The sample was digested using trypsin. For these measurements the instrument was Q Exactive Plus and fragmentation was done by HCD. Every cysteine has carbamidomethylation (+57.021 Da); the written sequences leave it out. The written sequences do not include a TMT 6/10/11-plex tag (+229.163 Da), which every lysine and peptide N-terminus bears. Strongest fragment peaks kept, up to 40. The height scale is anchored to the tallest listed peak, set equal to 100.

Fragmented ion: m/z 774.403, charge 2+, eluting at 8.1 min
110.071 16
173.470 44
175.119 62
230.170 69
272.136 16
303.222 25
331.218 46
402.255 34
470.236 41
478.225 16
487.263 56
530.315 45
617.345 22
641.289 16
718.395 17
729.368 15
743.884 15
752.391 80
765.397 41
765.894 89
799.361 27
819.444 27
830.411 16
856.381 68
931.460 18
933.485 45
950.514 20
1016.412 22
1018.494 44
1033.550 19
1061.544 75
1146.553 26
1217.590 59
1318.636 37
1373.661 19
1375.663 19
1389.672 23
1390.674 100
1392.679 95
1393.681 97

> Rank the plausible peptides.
{"TAQSTTNQPTNR": 0.99}

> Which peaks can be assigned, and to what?
175.12 is y1, 487.26 is y4, 729.37 is y6, 830.41 is y7, 931.46 is y8, 1018.49 is y9, 1146.55 is y10, 1217.59 is y11, 331.22 is b1, 402.26 is b2, 530.32 is b3, 617.35 is b4, 718.40 is b5, 819.44 is b6, 933.49 is b7, 1061.54 is b8, 272.14 is y2-NH3, 470.24 is y4-NH3, 303.22 is a1, 1033.55 is a8, 765.40 is prec-H2O++, 765.89 is prec-NH3++, 230.17 is intact tag